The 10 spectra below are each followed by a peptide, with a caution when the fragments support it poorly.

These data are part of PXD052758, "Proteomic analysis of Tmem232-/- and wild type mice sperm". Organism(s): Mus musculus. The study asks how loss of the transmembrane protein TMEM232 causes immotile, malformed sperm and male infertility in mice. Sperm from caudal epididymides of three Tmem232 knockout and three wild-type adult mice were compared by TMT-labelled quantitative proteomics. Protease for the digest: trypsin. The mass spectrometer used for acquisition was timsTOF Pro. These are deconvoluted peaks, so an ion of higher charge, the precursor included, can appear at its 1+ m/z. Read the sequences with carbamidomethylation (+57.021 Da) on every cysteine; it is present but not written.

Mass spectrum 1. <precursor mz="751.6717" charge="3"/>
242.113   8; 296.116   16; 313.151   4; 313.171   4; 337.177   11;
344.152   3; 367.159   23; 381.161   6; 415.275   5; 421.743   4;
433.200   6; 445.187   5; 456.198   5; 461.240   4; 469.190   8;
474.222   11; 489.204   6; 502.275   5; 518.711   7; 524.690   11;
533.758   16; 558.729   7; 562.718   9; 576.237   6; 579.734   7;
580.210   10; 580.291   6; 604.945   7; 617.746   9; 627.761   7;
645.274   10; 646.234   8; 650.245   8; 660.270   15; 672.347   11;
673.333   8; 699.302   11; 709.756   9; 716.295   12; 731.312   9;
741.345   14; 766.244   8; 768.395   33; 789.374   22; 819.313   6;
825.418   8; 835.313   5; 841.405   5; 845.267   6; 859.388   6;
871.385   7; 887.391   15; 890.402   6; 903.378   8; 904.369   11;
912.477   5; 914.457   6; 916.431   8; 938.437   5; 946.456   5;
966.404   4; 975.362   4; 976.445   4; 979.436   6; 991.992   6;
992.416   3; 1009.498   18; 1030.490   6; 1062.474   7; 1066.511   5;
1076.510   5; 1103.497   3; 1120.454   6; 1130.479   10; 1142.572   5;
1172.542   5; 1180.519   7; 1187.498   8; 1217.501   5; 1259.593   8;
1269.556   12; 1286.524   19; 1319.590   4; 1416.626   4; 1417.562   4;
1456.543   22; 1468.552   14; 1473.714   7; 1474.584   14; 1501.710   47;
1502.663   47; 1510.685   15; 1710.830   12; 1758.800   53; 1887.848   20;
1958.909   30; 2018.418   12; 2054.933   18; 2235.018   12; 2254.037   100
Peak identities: no assignments
What it could be: unknown

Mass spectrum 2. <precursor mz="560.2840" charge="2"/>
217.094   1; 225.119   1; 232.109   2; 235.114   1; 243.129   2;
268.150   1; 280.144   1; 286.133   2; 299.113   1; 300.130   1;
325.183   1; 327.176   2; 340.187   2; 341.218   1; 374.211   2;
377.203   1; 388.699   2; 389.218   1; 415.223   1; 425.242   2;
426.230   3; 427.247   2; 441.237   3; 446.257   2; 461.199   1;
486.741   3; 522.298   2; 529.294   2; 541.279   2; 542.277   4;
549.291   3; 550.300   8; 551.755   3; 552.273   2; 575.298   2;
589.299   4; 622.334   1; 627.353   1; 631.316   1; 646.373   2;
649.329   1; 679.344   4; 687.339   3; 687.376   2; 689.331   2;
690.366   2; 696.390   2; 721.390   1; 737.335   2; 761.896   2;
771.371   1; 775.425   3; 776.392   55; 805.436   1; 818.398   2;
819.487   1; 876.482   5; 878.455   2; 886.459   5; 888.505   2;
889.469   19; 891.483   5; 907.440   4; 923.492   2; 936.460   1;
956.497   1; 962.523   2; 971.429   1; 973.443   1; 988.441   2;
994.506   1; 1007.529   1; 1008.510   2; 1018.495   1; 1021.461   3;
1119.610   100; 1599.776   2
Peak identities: 340.187 = internal-ELP, 388.699 = y6(2+), 441.237 = b4, 550.300 = y4, 552.273 = b5-18, 679.344 = y5, 776.392 = y6, 889.469 = y7
What it could be:
- TELPELFDR (0.50)

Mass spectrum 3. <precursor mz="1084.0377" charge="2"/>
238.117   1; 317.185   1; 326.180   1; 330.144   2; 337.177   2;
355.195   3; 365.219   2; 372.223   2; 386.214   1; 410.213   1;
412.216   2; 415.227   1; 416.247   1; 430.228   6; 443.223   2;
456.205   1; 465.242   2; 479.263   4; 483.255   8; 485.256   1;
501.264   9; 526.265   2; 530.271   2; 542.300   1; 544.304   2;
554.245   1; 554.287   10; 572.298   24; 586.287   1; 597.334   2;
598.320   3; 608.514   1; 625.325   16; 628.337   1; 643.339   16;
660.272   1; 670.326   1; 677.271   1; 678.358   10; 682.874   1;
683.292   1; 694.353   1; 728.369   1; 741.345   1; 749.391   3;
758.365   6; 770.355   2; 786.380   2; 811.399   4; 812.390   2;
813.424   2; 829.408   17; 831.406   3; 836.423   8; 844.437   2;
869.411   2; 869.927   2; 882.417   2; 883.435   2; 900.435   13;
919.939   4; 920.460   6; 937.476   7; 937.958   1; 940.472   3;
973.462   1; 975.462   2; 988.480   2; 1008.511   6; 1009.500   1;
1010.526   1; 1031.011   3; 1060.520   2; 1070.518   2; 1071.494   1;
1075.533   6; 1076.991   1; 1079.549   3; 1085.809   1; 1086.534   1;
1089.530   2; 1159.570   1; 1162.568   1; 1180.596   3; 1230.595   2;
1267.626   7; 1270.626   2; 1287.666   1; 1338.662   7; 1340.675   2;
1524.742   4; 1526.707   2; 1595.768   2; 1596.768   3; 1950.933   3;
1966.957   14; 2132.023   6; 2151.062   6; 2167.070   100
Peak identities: 365.219 = y3, 412.216 = b4-18, 430.228 = b4, 479.263 = y4, 483.255 = b5-18, 501.264 = b5, 544.304 = a6, 554.287 = b6-18, 572.298 = b6, 625.325 = b7-18, 643.339 = b7, 678.358 = y6, 749.391 = y7, 811.399 = b9-17, 836.423 = y8, 882.417 = b10-17, 920.460 = y9-17, 937.476 = y9, 1008.511 = y10, 1070.518 = b12-17, 1079.549 = y11, 1162.568 = y12-18, 1180.596 = y12, 1267.626 = y13, 1338.662 = y14
What it could be:
- TVQTAAANAASTAATSAAQNAFK via the M+1 peak (0.90)
Cleavages seen: 15 of 22; Residues the ladder does not order: T1-T4, N8-A9, A18-Q19, A21-K23

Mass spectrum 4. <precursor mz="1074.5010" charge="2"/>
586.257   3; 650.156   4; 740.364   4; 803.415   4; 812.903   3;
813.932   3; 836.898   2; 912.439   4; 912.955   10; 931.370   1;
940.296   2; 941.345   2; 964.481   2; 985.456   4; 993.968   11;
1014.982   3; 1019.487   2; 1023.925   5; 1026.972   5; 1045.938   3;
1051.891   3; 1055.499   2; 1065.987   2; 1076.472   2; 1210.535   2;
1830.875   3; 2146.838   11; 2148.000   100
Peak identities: no assignments
What it could be: no peptide assigned

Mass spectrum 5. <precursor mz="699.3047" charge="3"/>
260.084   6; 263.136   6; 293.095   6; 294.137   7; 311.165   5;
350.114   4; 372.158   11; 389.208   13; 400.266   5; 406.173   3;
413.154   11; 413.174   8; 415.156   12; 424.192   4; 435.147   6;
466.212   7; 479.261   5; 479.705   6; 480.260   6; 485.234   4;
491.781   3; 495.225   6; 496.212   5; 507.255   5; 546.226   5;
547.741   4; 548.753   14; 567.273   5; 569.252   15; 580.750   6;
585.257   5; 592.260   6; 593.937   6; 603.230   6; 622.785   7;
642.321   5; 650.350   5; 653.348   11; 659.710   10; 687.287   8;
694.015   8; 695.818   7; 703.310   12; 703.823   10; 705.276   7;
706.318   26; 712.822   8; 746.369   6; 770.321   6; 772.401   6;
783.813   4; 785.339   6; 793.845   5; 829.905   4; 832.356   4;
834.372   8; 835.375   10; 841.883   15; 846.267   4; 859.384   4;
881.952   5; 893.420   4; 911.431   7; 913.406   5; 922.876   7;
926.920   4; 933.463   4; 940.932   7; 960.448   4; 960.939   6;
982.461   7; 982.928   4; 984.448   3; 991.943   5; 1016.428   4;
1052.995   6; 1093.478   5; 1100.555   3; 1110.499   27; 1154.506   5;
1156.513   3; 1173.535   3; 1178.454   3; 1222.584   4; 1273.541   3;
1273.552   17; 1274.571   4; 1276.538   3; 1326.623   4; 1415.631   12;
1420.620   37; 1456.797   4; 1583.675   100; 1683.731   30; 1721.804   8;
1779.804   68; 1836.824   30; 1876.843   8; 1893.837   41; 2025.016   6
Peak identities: no assignments
What it could be: unidentified

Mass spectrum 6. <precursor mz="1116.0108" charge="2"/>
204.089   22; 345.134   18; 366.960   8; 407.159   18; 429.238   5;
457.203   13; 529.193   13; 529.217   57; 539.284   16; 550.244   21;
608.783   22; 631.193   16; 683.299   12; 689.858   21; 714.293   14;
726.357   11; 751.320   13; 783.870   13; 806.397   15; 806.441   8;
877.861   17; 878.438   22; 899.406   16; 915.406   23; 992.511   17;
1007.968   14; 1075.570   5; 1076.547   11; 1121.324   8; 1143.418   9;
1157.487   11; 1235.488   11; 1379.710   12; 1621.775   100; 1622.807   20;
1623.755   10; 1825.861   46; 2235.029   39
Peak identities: no assignments
What it could be: unknown

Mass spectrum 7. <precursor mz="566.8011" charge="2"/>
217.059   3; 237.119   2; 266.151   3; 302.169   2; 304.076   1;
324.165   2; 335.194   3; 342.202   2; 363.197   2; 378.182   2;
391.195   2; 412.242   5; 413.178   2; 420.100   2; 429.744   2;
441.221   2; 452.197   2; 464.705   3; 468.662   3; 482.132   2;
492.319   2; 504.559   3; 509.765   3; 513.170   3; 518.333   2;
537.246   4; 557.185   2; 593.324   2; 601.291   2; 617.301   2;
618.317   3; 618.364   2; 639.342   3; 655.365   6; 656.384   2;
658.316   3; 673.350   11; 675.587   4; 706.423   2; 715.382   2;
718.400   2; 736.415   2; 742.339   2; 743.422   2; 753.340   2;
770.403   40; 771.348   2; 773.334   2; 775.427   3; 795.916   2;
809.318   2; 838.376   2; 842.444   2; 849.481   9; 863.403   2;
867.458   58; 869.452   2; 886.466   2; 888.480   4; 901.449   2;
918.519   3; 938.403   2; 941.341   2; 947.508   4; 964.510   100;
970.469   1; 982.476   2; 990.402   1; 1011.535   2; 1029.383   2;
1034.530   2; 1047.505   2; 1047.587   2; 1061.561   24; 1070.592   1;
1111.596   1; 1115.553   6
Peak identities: no assignments
What it could be: no confident match

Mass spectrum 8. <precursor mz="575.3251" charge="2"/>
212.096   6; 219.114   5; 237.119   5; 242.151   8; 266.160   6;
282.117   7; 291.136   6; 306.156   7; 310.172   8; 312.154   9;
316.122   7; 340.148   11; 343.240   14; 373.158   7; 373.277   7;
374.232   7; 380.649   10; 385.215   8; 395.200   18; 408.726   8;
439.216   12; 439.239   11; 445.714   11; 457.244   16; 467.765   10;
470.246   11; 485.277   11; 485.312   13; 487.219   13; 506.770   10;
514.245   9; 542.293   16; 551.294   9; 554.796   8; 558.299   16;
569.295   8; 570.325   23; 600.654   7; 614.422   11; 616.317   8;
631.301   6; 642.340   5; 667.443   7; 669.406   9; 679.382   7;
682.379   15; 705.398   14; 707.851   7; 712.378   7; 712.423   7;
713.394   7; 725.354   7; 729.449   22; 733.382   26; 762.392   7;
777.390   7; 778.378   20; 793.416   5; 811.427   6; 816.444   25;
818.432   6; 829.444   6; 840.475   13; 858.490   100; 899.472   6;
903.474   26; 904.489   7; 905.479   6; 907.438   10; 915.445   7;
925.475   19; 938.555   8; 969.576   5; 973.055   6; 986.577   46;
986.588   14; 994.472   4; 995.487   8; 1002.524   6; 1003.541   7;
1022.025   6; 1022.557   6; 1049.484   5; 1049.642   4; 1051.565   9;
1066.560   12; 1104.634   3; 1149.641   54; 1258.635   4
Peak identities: 373.277 = y3, 614.422 = y5, 631.301 = b5-18, 712.423 = y6-17, 729.449 = y6, 840.475 = y7-18, 858.490 = y7, 986.588 = y8, 1003.541 = b8, 1149.641 = p
What it could be:
- YKEDLQILK (0.90)
Cleavages seen: 6 of 8; Residues the ladder does not order: L5-Q6

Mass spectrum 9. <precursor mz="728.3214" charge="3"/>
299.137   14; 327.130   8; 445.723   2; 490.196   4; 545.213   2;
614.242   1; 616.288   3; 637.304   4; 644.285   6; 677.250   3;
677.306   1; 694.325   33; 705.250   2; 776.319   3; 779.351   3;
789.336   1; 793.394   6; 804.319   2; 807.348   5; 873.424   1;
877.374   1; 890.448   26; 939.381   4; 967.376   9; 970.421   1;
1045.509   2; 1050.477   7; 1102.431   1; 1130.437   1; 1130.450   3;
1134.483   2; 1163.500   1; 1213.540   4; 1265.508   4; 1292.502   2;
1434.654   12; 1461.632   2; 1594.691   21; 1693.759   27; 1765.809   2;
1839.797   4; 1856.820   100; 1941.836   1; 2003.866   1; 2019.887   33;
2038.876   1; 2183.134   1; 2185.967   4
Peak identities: no assignments
What it could be: no peptide assigned

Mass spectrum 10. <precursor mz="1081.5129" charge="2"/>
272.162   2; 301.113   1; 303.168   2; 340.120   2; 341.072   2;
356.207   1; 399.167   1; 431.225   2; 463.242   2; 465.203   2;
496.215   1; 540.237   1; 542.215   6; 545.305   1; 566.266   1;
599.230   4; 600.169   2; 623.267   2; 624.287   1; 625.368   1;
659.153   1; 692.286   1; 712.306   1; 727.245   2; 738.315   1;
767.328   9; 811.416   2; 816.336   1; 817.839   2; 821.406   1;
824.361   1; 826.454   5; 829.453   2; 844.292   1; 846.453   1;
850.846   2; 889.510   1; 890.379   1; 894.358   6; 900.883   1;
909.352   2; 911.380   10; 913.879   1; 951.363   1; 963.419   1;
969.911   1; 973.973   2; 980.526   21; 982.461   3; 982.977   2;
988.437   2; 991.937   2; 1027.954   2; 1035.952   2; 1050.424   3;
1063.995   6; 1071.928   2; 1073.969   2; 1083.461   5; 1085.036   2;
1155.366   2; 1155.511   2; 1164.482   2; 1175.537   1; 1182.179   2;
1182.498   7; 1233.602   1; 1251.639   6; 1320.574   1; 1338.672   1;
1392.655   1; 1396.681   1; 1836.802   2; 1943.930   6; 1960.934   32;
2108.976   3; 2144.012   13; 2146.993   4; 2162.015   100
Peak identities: no assignments
What it could be: no confident match